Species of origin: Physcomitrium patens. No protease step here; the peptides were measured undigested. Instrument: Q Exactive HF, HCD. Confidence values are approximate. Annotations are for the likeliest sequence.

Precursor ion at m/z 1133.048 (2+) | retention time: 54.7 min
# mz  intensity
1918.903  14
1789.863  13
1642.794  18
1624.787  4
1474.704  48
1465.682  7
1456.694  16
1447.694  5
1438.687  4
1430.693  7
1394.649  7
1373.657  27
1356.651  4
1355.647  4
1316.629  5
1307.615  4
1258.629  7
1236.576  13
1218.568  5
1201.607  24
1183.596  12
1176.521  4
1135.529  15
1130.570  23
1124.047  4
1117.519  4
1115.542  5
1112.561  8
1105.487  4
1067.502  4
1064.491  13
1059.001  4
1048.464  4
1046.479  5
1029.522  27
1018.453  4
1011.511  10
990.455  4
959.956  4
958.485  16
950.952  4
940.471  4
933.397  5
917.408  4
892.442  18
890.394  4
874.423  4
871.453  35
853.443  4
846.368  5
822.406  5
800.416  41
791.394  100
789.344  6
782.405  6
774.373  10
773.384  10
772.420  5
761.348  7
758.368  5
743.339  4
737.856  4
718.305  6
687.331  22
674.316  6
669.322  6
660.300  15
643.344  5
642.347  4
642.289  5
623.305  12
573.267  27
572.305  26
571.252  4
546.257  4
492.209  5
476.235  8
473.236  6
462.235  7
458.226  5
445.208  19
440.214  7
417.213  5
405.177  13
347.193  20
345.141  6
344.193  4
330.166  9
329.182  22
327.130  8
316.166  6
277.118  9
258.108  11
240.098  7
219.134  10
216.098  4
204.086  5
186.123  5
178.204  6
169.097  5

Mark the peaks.
791.394: y(7)
1474.704: b(16)
800.416: b(8)
871.453: b(9)
573.267: int. PAFEQ
1029.522: b(11)
1373.657: b(15)
572.305: b(6)
1201.607: b(13)
1130.570: b(12)
687.331: b(7)
329.182: y(3)-H2O
347.193: y(3)
445.208: int. PAFE
892.442: y(8)
1642.794: b(18)
958.485: b(10)
1456.694: b(16)-H2O
1135.529: y(11)
660.300: int. PAFEQS
1918.903: b(20)
1236.576: y(12)
1789.863: b(19)
1064.491: y(10)
405.177: int. FEQ
1183.596: b(13)-H2O
623.305: y(5)
258.108: int. EQ
774.373: y(7)-NH3
773.384: y(7)-H2O
219.134: y(2)
1011.511: b(11)-H2O
330.166: y(3)-NH3
277.118: int. FE
1112.561: b(12)-H2O
327.130: int. EQS-H2O
476.235: y(4)
1465.682: y(15)
1394.649: y(14)
1258.629: b(14)
240.098: int. EQ-H2O
473.236: b(5)
316.166: int. PAF
345.141: int. EQS
782.405: b(8)-H2O
669.322: b(7)-H2O
492.209: int. FEQS
417.213: int. TPAF
186.123: int. GK
458.226: y(4)-H2O
772.420: a(8)
1046.479: y(10)-H2O
169.097: int. PA
1218.568: y(12)-H2O
853.443: b(9)-H2O
737.856: b(16)++
1117.519: y(11)-H2O
1124.047: precursor-H2O++
1307.615: y(13)
216.098: b(3)
1624.787: b(18)-H2O
940.471: b(10)-H2O
1356.651: b(15)-H2O iso1
344.193: b(4)
959.956: b(20)++
1355.647: b(15)-H2O
874.423: y(8)-H2O
950.952: b(20)-H2O++
1067.502: b(22)++

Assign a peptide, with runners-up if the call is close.
ASGKEVDIASATAGDTPAFEQSL (99%)

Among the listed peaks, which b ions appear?
b3, b4, b5, b6, b7, b8, b9, b10, b11, b12, b13, b14, b15, b16, b18, b19, b20 and b22.